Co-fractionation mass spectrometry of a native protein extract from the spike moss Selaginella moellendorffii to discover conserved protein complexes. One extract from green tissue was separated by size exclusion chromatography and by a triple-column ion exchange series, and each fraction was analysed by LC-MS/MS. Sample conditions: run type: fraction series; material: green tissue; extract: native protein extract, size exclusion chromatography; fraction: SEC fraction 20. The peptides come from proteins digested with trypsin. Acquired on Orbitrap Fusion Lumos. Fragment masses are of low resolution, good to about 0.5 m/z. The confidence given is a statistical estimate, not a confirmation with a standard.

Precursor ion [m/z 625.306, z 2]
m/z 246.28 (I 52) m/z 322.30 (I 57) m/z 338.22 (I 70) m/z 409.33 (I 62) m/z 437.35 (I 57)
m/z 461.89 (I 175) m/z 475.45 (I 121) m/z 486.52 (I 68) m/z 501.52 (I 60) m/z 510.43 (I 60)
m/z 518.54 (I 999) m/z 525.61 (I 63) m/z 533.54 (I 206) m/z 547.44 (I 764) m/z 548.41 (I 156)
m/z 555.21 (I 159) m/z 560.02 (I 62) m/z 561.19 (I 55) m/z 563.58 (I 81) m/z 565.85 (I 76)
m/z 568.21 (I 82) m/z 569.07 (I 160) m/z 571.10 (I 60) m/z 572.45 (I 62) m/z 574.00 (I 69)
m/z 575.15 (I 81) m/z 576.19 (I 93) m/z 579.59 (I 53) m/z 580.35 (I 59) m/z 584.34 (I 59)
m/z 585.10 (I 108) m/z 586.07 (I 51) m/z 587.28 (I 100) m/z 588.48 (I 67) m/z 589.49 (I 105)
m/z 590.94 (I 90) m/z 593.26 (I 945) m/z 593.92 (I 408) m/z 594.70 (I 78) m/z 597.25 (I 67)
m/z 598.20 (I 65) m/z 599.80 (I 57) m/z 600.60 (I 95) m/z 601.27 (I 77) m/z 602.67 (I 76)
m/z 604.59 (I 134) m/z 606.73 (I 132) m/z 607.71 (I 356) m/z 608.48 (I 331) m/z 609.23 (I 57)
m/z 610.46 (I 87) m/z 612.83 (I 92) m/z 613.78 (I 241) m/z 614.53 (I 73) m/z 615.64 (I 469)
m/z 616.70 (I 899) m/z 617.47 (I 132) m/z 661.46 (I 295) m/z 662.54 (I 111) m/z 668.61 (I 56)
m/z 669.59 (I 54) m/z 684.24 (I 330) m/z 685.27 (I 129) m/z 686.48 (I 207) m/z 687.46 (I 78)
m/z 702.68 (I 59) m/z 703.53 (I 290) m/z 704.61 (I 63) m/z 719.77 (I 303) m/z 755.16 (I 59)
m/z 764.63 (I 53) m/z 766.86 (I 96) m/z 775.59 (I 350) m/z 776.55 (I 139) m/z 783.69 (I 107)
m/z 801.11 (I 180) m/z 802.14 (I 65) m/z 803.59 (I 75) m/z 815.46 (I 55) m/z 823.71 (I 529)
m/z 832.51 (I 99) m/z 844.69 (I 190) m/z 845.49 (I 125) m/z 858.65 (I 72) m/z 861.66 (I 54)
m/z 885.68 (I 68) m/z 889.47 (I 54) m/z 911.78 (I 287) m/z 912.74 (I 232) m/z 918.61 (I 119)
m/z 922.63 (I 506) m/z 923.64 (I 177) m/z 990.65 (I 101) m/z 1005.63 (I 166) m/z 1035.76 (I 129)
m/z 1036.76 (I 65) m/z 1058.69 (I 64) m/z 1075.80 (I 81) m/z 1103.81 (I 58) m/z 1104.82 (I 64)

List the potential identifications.
TLIM(ox)NNPQM(ox)R
Assignment confidence: 0.99

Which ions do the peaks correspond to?
y8++ = 518.54; p-H2O++ = 616.70; y4 = 547.44; y7 = 922.63; y6 = 775.59; y5 = 661.46; b6 = 703.53; b6-NH3 = 686.48; y7 isotope = 923.64; y7++ = 461.89; y4 isotope = 548.41; y6 isotope = 776.55; y8 = 1035.76; b4 = 475.45; y5 isotope = 662.54; b5 = 589.49; y9++ = 575.15; b6-NH3 isotope = 687.46; y8 isotope = 1036.76; b9-NH3 = 1058.69; b6 isotope = 704.61; b5-NH3 = 572.45; y2 = 322.30

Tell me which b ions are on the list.
b4, b5 and b6.

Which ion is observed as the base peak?
The peak at m/z 518.54 comes from y8++, that is, the last 8 residues (IMNNPQMR), charge 2+.

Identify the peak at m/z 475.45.
m/z 475.45 is assigned as b4, that is, the first 4 residues (TLIM), charge 1+.

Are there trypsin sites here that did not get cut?
Zero missed sites.